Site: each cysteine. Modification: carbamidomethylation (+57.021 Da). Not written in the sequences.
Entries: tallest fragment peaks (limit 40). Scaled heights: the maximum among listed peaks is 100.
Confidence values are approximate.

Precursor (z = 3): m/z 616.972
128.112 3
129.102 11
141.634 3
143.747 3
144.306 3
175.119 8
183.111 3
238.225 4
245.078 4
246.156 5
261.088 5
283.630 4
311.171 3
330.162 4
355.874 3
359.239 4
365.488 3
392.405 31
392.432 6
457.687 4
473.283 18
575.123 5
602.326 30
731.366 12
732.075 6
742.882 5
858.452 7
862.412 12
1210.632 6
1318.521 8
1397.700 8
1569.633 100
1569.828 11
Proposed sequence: AKLESTLDEMEENLAR (confident)
Theoretical neutral mass: 1847.8935 Da | Explained intensity: 29% | Cleavages seen: 8 of 15 | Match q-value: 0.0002 | Precursor neutral mass: 1847.894 Da | Residues whose order the peaks leave open: A1-D8
Annotation: 175.119 is y1 | 183.111 is b2-17 | 246.156 is y2 | 359.239 is y3 | 473.283 is y4 | 602.326 is y5 | 731.366 is y6 | 858.452 is b8 | 862.412 is y7

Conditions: In terms of species, the sample is from Schistosoma mansoni. Dissected worm fragments were sonicated, denatured with RapiGest, reduced, alkylated and trypsin-digested; 700 ng of peptides per run were separated over a 90 min gradient on a Q Exactive HF in positive mode with Top16 DDA. Protease: trypsin. Acquisition was done on Q Exactive HF.